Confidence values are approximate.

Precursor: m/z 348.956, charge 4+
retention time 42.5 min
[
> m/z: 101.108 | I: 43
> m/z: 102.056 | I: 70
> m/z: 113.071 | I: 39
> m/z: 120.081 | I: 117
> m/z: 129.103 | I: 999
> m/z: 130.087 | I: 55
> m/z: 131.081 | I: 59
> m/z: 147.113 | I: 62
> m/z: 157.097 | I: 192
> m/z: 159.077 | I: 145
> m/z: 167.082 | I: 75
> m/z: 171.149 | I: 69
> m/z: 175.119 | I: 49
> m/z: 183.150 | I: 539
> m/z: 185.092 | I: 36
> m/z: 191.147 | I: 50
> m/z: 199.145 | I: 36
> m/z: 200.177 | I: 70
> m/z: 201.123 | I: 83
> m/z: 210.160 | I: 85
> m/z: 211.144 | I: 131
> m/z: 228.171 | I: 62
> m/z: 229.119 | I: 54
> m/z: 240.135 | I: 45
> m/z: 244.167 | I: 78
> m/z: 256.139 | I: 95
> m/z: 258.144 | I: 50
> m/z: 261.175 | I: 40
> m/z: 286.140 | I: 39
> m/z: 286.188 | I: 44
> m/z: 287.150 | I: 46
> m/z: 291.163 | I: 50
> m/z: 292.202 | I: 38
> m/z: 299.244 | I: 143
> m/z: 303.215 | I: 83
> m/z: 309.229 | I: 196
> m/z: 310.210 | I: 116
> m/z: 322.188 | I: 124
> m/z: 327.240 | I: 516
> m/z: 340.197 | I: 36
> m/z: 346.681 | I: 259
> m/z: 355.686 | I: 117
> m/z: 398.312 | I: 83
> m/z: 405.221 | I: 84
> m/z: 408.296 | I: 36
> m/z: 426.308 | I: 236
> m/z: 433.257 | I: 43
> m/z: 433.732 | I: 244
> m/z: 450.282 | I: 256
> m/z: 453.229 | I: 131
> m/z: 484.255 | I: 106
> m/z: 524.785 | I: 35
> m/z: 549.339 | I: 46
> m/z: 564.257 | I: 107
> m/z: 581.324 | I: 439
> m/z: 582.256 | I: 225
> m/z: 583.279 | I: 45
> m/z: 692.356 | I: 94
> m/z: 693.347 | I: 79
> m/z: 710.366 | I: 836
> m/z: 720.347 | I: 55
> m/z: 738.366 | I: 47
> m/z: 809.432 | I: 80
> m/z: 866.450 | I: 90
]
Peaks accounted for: 147.113 -> y1, 303.215 -> y2, 450.282 -> y3, 581.324 -> y4, 291.163 -> y4 2+, 710.366 -> y5, 355.686 -> y5 2+, 809.432 -> y6, 405.221 -> y6 2+, 866.450 -> y7, 433.732 -> y7 2+, 484.255 -> y8 2+, 228.171 -> b2, 327.240 -> b3, 426.308 -> b4, 129.103 -> y1-H2O, 130.087 -> y1-NH3, 286.188 -> y2-NH3, 433.257 -> y3-NH3, 692.356 -> y5-H2O, 346.681 -> y5-H2O 2+, 524.785 -> y9-H2O 2+, 210.160 -> b2-H2O, 211.144 -> b2-NH3, 309.229 -> b3-H2O, 310.210 -> b3-NH3, 408.296 -> b4-H2O, 101.108 -> a1, 200.177 -> a2, 299.244 -> a3, 398.312 -> a4, 131.081 -> int. TG-CO, 157.097 -> int. GV, 159.077 -> int. TG, 171.149 -> int. VV-CO, 199.145 -> int. VV, 201.123 -> int. VT, 229.119 -> int. VE, 240.135 -> int. VTG-H2O, 258.144 -> int. VTG, 286.140 -> int. GVE, 564.257 -> int. EMFR, 102.056 -> E immonium, 120.081 -> F immonium
Peptide: KVVVTGVEMFRK
How sure: near certain, 99%
Formula: C63H109N17O16S; Matched intensity: 78%; Bond coverage: 10 of 11; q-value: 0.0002; Protein match: Elongation factor Tu (tuf1, Q18CE4); Protein positions: 256-267; Order not shown by the fragments: K1-V2

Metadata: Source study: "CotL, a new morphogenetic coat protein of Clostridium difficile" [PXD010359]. Organism of origin: Clostridioides difficile 630. Sample conditions: strain: 630; material: spores; extract: total spore proteins, urea 8 M. Cleaved with trypsin. MS2 spectra: HCD, acquired on Q Exactive HF.